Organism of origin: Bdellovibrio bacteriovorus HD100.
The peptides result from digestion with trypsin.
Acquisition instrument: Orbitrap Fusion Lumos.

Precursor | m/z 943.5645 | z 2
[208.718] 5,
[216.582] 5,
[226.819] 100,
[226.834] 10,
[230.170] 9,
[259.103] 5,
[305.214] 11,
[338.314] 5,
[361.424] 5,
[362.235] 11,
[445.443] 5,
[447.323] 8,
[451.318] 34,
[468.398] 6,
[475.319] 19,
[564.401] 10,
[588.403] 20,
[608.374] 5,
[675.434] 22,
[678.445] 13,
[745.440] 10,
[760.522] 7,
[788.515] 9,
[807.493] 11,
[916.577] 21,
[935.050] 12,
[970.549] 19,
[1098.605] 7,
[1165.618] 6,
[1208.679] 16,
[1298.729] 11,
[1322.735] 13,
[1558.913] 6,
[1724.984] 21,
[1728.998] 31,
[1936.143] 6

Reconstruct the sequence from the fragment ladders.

Neutral mass 1885.114 Da (precursor m/z 943.5645, 2+).

The y series is read from the C-terminus and starts from water plus a proton (19.018):
y1 451.318: +432.300 = K(+304.21)
y2 564.401: +113.083 = L/I
y3 678.445: +114.044 = N
y4 807.493: +129.048 = E
y5 970.549: +163.056 = Y
y6 1098.605: +128.056 = Q
y8 1298.729: +200.124 = a mass that would fit L/I + S, or T + V
Spacing between the final y ion and MH+: 587.39 = a gap that this step does not resolve

From a start of one proton (1.007), the b ions read from the N-terminal end:
b1 362.235: +361.228 = G with the terminal +304.21
b2 475.319: +113.084 = L/I
b3 588.403: +113.084 = L/I
b4 675.434: +87.031 = S
b5 788.515: +113.081 = L/I
b6 916.577: +128.062 = Q
b8 1208.679: +292.102 = a mass that would fit E + Y
b9 1322.735: +114.056 = N
(MH+ - H2O) less the final b ion: 545.38 = a mass that would fit K(+304.21) + L/I

The spectrum is assigned to [TMTpro]-GILSLQYENLK[TMTpro], calculated mass 1885.117 Da. The masses do not tell L from I, so that choice is not read from the ladders.

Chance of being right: 99%
Matched peaks: 305.214 tag ion; 362.235 b1; 447.323 a2; 451.318 y1; 475.319 b2; 564.401 y2; 588.403 b3; 675.434 b4; 678.445 y3; 760.522 a5; 788.515 b5; 807.493 y4; 916.577 b6; 935.050 p-NH3 2+; 970.549 y5; 1098.605 y6; 1208.679 b8; 1298.729 y8; 1322.735 b9